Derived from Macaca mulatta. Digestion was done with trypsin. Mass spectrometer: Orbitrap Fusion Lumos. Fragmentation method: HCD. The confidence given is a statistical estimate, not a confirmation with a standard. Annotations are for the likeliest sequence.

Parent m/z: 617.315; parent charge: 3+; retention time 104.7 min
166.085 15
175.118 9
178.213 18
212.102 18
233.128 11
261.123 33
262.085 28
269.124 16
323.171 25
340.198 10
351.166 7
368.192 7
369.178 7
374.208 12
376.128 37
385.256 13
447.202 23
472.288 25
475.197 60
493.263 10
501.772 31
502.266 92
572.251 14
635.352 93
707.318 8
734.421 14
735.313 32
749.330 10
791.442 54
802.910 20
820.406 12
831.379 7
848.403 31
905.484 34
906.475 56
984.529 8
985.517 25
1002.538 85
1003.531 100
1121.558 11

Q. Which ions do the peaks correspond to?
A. 175.118 y1 +R | 385.256 y3 +PL | 472.288 y4 +S | 635.352 y5 +Y | 734.421 y6 +V | 791.442 y7 +G | 905.484 y8 +N | 1002.538 y9 +P | 501.772 y9^2 | 262.085 b2 +TC(cam) | 376.128 b3 +N | 475.197 b4 +V | 572.251 b5 +P | 735.313 b6 +Y | 848.403 b7 +I | 984.529 y9-18 | 985.517 y9-17 | 493.263 y9-17^2 | 831.379 b7-17 | 447.202 a4 | 707.318 a6 | 820.406 a7 | 212.102 internal PN | 233.128 internal PY-28 | 261.123 internal PY | 269.124 internal PNG | 368.192 internal PNGV | 374.208 internal PYI

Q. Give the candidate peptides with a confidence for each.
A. TC(cam)NVPYIPNGVYSPLR
Certainty: 99%

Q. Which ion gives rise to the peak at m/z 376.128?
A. The peak at m/z 376.128 comes from b3, that is, the first 3 residues (TCN), charge 1+.

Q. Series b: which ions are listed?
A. b2, b3, b4, b5, b6 and b7.

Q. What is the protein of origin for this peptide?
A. Complement factor H (CFH, H9H3P6), residues 266 to 281 (shared; other genes: 1).